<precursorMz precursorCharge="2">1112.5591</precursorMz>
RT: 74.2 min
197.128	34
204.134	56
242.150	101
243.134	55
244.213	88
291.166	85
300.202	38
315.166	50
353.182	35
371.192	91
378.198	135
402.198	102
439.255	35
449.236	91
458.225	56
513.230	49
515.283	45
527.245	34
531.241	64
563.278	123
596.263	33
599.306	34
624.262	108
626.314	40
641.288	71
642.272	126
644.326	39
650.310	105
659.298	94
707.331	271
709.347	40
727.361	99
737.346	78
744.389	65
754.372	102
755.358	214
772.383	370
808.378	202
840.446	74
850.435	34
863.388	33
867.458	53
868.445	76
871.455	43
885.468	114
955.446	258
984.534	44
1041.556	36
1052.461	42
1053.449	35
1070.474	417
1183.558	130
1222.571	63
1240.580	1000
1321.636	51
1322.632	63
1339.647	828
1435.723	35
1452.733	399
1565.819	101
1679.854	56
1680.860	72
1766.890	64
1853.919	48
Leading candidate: AGLESSNLIVGIDFTGSNASSGK
Chance of being right: 99%
Modified residues: none
Molecular formula: C94H154N26O36
Intensity explained: 86%
Backbone bonds with an ion: 19 of 22
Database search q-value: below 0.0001
Measured neutral mass: 2223.104 Da
Fragment ions: y2 204.13, y3 291.17, y4 378.20, y5 449.24, y6 563.28, y7 650.31, y8 707.33, y9 808.38, y10 955.45, y11 1070.47, y12 1183.56, y13 1240.58, y14 1339.65, y15 1452.73, y16 1565.82, y17 1679.85, y18 1766.89, y19 1853.92, b3 242.15, b4 371.19, b5 458.23, b7 659.30, b8 772.38, b9 885.47, b10 984.53, b11 1041.56, y11-H2O 1052.46, y11-NH3 1053.45, y13-H2O 1222.57, y14-H2O 1321.64, y14-NH3 1322.63, b4-H2O 353.18, b6-H2O 527.25, b7-H2O 641.29, b7-NH3 642.27, b8-H2O 754.37, b8-NH3 755.36, b9-H2O 867.46, b9-NH3 868.45, a8 744.39, int LE 243.13, int SNL 315.17, int SSNL 402.20, y17 13C 1680.86

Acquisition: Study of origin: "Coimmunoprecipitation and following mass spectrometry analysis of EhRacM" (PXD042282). Sample: Entamoeba histolytica HM-1:IMSS. Conditions of this sample: strain: HM-1:IMSS; material: trophozoites; genotype: empty vector (pEhEx-HA mock); treatment: DSP crosslinking; medium: BIS medium; extract: anti-HA co-immunoprecipitation eluate. Digestion enzyme: trypsin. Recorded on Orbitrap Fusion Lumos.